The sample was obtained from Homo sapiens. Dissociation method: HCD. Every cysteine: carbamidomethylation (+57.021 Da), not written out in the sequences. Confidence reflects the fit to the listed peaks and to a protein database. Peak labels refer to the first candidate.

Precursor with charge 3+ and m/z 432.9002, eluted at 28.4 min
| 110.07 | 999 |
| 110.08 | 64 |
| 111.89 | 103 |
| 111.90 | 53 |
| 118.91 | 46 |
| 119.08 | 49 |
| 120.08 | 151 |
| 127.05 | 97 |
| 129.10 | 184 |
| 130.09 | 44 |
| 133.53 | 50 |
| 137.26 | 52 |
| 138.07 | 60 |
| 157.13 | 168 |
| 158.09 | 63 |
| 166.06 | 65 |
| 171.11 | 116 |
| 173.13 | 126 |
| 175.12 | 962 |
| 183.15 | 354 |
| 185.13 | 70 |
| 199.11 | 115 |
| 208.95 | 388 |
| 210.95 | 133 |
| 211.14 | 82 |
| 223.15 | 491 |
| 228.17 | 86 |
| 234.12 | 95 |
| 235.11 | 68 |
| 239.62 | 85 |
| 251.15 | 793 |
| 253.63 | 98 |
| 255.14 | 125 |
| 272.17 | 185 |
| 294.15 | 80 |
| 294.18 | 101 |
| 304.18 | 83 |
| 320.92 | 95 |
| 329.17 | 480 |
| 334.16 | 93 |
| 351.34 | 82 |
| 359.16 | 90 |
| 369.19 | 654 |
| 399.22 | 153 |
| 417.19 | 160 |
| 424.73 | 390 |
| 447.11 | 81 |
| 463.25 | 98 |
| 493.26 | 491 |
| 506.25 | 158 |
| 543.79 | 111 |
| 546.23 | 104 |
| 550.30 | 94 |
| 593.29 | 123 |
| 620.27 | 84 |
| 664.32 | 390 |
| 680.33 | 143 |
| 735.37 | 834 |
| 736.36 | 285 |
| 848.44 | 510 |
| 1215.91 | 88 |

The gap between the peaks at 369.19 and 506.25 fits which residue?
Between the peaks lies a gap of 137.06, matching histidine (H), for which the residue mass is 137.06.

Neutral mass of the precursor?
The expression (m/z − 1.00728) × 3 evaluates to 1295.679 Da.

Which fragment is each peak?
immonium H = 110.07, int(LA-CO) = 157.13, y1-NH3 = 158.09, a2 = 171.11, y1 = 175.12, int(PL-CO) = 183.15, int(LA) = 185.13, b2 = 199.11, int(PL) = 211.14, int(LH-CO) = 223.15, int(LH) = 251.15, y4^2+ = 253.63, b3-H2O = 294.18, y9^3+ = 329.17, y3 = 369.19, y11^3+ = 399.22, y8^2+ = 424.73, b10^2+ = 493.26, y4 = 506.25, y5 = 593.29, y6 = 664.32, y7 = 735.37, y8 = 848.44

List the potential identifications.
TPLHLAASHGHR, probability 0.99